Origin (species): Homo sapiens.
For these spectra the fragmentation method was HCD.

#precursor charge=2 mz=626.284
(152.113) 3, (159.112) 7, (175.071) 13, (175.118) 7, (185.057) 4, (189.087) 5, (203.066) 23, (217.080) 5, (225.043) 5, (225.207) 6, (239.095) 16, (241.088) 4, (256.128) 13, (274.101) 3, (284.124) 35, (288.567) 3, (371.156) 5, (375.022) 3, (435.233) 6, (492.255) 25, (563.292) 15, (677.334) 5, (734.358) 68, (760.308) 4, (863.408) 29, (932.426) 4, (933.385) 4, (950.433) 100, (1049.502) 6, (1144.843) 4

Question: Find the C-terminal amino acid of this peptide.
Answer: Arginine (R).

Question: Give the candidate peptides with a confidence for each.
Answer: DSVSEGNAGPYR
Conf.: 99%

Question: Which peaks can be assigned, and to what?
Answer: 175.118 [y1], 435.233 [y3], 492.255 [y4], 563.292 [y5], 677.334 [y6], 734.358 [y7], 950.433 [y9], 1049.502 [y10], 203.066 [b2], 760.308 [b8], 932.426 [y9-H2O], 185.057 [b2-H2O], 284.124 [b3-H2O], 371.156 [b4-H2O], 175.071 [a2], 189.087 [internal SE-CO], 217.080 [internal SE], 274.101 [internal SEG]

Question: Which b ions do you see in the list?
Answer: b2 and b8.

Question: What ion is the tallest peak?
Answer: It is y9 at m/z 950.433: the last 9 residues (SEGNAGPYR), charge 1+.